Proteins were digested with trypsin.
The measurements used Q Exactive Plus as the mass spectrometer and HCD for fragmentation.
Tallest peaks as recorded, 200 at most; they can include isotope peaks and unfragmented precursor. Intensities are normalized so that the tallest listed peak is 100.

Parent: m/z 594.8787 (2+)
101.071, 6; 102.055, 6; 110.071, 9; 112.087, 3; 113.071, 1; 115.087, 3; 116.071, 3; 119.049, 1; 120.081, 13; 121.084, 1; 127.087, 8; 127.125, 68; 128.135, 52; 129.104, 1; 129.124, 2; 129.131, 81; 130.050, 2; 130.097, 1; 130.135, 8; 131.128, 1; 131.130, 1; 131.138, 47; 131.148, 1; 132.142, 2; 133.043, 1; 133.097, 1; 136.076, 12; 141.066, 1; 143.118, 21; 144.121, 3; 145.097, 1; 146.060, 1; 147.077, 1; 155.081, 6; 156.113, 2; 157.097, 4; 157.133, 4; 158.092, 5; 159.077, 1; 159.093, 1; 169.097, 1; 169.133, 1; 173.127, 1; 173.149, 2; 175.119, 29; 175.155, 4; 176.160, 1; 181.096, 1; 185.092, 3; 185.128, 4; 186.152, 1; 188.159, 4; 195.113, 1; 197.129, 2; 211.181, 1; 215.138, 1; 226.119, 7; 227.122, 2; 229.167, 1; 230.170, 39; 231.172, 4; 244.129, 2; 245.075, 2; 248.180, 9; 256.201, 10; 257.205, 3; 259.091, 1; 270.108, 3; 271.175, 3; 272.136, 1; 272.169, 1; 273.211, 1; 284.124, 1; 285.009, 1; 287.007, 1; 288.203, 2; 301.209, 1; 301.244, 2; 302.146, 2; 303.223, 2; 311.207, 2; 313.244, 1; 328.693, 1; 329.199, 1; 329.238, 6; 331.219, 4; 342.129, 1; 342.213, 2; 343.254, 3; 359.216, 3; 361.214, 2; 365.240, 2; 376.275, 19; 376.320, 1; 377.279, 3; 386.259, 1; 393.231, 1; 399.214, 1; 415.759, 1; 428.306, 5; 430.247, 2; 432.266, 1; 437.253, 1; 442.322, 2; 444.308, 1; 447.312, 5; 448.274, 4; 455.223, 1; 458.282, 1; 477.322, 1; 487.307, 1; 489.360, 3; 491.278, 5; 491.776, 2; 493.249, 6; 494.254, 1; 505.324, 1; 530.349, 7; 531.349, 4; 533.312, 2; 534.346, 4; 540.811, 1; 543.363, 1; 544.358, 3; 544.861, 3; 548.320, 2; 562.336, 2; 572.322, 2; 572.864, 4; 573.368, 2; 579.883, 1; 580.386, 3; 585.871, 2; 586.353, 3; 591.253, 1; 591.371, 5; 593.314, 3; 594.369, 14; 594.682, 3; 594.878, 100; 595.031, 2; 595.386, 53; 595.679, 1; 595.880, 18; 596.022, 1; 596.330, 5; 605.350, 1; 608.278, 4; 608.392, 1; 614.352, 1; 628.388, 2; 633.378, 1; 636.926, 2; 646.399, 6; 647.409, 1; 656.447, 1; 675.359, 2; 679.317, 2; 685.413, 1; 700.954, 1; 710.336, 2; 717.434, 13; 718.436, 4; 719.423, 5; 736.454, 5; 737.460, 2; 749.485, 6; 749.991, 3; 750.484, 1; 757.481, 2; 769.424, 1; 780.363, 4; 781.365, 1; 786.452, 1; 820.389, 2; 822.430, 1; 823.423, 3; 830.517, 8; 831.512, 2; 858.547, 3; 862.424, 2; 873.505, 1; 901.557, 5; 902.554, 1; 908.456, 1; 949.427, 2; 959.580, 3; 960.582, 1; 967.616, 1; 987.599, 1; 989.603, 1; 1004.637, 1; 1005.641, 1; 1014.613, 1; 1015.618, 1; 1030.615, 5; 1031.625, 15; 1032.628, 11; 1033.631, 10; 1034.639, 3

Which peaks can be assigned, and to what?
immonium R-NH3 at 112.087; tag reporter at 127.125; tag reporter at 128.135; tag reporter at 129.131; tag reporter at 130.135; tag reporter at 131.130; tag reporter at 131.138; tag reporter at 131.148; tag reporter 13C at 132.142; y1-NH3 at 158.092; y1 at 175.119; cleaved tag at 230.170; cleaved tag 13C at 231.172; y2-NH3 at 271.175; y2 at 288.203; a1 at 303.223; b1 at 331.219; y3-NH3 at 342.213; b2 at 432.266; a3 at 505.324; b3 at 533.312; y5 at 543.363; prec-H2O²⁺ at 585.871; prec²⁺ at 594.878; b4-H2O at 628.388; b4 at 646.399; y6 at 656.447; b5 at 717.434; b5 13C at 718.436; b6 at 830.517; y8 at 858.547; b7 at 901.557; b7 13C at 902.554

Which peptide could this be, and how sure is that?
[TMT6plex]-TTTLALALR, probability 0.99

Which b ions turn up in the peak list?
b1, b2, b3, b4, b5, b6 and b7.

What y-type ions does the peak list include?
y1, y2, y5, y6 and y8.